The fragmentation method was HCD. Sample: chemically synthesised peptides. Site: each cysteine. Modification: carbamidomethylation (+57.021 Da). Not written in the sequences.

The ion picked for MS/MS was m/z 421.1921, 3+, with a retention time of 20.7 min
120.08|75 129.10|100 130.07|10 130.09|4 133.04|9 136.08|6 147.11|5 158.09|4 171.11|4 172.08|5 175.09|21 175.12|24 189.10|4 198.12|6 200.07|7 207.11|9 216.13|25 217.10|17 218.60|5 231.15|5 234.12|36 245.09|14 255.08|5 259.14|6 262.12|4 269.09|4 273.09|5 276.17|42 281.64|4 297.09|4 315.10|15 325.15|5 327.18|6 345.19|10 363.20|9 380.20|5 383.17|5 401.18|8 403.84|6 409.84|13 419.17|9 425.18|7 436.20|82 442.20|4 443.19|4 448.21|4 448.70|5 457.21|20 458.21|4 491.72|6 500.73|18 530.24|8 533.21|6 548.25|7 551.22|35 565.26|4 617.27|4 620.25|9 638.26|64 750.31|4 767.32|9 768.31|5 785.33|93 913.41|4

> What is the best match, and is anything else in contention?
1. NFSKFSDCTR 0.99

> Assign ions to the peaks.
120.08 imm. F | 133.04 imm. C(cam) | 158.09 y1-NH3 | 175.12 y1 | 198.12 int(SK-H2O) | 216.13 int(SK) | 218.60 y3²⁺ | 234.12 a2 | 245.09 b2-NH3 | 259.14 y2-NH3 | 262.12 b2 | 276.17 y2 | 345.19 int(FSK-H2O) | 363.20 int(FSK) | 419.17 y3-NH3 | 436.20 y3 | 448.21 y7-H2O²⁺ | 448.70 y7-NH3²⁺ | 457.21 y7²⁺ | 491.72 y8-H2O²⁺ | 500.73 y8²⁺ | 533.21 y4-H2O | 551.22 y4 | 565.26 y9-H2O²⁺ | 620.25 y5-H2O | 638.26 y5 | 767.32 y6-H2O | 785.33 y6 | 913.41 y7

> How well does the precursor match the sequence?
theoretical_mz=421.1925; error=-1.0 ppm.

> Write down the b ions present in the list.
b2.

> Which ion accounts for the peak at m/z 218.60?
Peak m/z 218.60 -> y3²⁺: the last 3 residues (CTR), charge 2+.

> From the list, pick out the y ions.
y1, y2, y3, y4, y5, y6, y7 and y8.